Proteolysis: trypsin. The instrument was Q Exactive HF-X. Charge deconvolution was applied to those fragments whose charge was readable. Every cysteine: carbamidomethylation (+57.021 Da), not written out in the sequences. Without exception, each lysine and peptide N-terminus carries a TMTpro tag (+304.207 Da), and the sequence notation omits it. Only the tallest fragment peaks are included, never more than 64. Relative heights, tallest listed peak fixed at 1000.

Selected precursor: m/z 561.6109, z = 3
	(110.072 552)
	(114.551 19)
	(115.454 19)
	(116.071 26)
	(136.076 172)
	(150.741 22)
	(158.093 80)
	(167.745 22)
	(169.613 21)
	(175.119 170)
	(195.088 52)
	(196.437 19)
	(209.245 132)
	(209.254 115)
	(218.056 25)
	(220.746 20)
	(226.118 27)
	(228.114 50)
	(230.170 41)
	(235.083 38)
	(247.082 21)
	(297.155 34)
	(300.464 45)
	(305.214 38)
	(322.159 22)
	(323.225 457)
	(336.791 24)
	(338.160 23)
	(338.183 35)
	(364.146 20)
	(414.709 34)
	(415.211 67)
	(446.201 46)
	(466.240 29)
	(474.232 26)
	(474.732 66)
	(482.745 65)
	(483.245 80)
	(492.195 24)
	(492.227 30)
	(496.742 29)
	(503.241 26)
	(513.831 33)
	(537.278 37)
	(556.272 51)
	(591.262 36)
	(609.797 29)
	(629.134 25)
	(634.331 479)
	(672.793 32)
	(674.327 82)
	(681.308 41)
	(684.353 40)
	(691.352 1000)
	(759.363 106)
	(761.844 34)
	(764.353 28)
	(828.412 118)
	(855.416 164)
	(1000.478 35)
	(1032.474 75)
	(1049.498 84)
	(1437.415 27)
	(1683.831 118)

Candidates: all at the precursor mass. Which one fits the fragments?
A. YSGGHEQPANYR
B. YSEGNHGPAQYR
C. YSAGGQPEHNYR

Option B, YSEGNHGPAQYR.

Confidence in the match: confident, 99%
Identified fragments: immonium H 110.072; immonium Y 136.076; y_1-NH3 158.093; y_1 175.119; int. HG 195.088; int. GPA 226.118; int. PAQ 297.155; whole tag 305.214; y_2 338.183; y_7^2 414.709; y_3 466.240; b_6^2 496.742; y_4 537.278; y_5 634.331; y_6-NH3 674.327; b_3 684.353; y_6 691.352; y_7 828.412; b_5 855.416; b_7-NH3 1032.474; b_7 1049.498